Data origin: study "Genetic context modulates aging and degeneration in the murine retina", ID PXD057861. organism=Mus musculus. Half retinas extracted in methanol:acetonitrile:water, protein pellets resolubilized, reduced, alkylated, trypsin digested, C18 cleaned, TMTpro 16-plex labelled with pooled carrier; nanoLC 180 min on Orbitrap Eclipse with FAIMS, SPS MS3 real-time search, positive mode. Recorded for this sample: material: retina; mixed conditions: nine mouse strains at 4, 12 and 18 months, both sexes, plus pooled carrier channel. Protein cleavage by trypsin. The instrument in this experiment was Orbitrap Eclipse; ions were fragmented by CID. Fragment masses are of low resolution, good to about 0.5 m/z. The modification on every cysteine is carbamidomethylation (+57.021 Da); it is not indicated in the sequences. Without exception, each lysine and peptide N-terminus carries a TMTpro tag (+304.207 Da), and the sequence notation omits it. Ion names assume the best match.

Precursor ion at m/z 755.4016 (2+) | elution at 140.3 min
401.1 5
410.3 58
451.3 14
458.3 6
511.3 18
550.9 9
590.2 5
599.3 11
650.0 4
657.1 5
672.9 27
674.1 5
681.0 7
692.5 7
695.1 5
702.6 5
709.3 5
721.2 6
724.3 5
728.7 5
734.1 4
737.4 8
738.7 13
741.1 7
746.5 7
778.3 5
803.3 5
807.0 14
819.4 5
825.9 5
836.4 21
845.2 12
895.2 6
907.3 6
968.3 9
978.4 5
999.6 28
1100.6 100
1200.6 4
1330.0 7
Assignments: 1100.6 b7, 410.3 y3, 999.6 b6, 836.4 b5, 511.3 y4, 746.5 precursor-H2O++
Interpretation: GYTPIYTPFF
Match probability: 80%
Alternatives: something unlisted (confidence 20%)